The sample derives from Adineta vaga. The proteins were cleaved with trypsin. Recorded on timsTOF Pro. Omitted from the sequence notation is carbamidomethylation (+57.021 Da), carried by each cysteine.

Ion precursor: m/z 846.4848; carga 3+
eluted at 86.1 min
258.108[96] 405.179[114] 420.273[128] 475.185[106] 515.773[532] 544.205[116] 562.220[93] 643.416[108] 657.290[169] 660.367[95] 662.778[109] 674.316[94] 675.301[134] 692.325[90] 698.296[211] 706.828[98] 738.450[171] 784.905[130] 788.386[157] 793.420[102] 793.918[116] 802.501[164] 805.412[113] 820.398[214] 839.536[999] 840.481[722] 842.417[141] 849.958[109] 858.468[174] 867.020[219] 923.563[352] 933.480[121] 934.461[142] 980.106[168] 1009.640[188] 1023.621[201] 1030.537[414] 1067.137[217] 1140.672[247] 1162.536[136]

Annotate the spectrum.
y6 = 643.416 | y8 = 839.536 | y8(2+) = 420.273 | y10 = 1009.640 | y14(2+) = 738.450 | y15(2+) = 802.501 | y16(2+) = 867.020 | y17(2+) = 923.563 | y18(2+) = 980.106 | y19(2+) = 1023.621 | y20(2+) = 1067.137 | y21(2+) = 1140.672 | b2 = 258.108 | b3 = 405.179 | b6 = 692.325 | b7 = 805.412 | b8 = 934.461 | b14(2+) = 793.420 | b15(2+) = 849.958 | b4-NH3 = 475.185 | b5-NH3 = 562.220 | b6-H2O = 674.316 | b6-NH3 = 675.301 | b7-NH3 = 788.386 | b14-NH3(2+) = 784.905 | parent-H2O(3+) = 840.481 | b14(2+) 13C = 793.918

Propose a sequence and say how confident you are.
QEFSSLLEKPQLQGIPVLVLGNK (secure)
Probably mixed in: TLYNACMHAFDALPICALVDSR [z=3] - y6 = 660.367 | y7 = 820.398 | y8 = 933.480 | y9 = 1030.537